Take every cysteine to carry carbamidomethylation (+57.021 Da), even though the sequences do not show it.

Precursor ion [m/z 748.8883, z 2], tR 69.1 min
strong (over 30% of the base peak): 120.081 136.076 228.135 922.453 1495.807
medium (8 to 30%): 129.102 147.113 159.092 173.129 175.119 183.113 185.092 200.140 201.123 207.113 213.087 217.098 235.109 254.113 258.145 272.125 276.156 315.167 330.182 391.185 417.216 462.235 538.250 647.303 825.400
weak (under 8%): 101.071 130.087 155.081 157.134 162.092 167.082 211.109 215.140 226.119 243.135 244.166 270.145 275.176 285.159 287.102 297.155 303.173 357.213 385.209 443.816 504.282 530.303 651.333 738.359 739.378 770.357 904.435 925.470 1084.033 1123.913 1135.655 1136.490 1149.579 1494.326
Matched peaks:
immonium F 120.08
y1-H2O 129.10
y1-NH3 130.09
y1 147.11
int(PS-H2O) 167.08
int(SI-CO) 173.13
int(SI-H2O) 183.11
int(PS) 185.09
int(IN-CO) 200.14
int(SI) 201.12
a2 207.11
b2-H2O 217.10
int(IN) 228.14
b2 235.11
int(PSS-H2O) 254.11
y2-H2O 258.15
int(PSS) 272.13
y2 276.16
int(SIN-H2O) 297.16
int(SIN) 315.17
b3-H2O 330.18
int(IPSS) 385.21
y3 391.19
b4 462.24
y4 538.25
int(PSSLFD) 647.30
y5 651.33
y7 825.40
y8-H2O 904.44
y8 922.45
y10 1149.58
Assignment: FSINIPSSLFDEK (confidence 99%)
Elemental formula: C69H105N15O22; Error: +4.1 ppm; Intensity explained: 71%; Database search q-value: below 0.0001; Protein match: Hydrolyase, tartrate beta subunit/fumarate domain-containing protein, Fe-S type (HMPREF9195_01402, A0AA87TEQ4); Neutral mass: 1495.762 Da; Order taken from the database: F1-S2

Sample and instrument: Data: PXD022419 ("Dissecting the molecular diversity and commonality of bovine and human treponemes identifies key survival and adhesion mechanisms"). Proteins were proteolysed with trypsin. Tandem mass spectra were obtained on Q Exactive.